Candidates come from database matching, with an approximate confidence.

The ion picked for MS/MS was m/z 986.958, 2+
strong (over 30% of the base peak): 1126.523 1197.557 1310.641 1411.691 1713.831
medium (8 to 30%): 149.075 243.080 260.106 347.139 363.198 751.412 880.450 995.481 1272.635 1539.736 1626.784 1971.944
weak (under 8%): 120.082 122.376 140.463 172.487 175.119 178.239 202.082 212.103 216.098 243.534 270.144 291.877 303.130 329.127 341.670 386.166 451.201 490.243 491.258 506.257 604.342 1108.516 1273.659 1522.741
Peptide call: MQSSQTLAMDEFLQSTR, 99%
Modifications: none | Share of listed intensity explained: 83% | Cleavages seen: 14 of 16 | Stretches of unproven order: M1-Q2, S15-T16
Fragment annotation:
1197.557	y10
1411.691	y12
1310.641	y11
1126.523	y9
1713.831	y15
880.450	y7
995.481	y8
260.106	b2
1626.784	y14
1539.736	y13
363.198	y3
243.080	b2-NH3
751.412	y6
347.139	b3
491.258	y4
175.119	y1
216.098	internal-QS
303.130	internal-QSS
604.342	y5
329.127	b3-H2O
1108.516	y9-H2O
120.082	imm. F

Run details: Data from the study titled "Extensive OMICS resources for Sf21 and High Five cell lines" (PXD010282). The study's record names Spodoptera frugiperda and Trichoplusia ni. The sample: strain: High Five; material: cells; extract: tryptic peptides, high pH reversed-phase prefractionated; method: MaxQuant Andromeda peak list, HCD FTMS. The proteins were cleaved with trypsin. Fragment m/z values are singly charged equivalents where a charge could be assigned, and as recorded otherwise.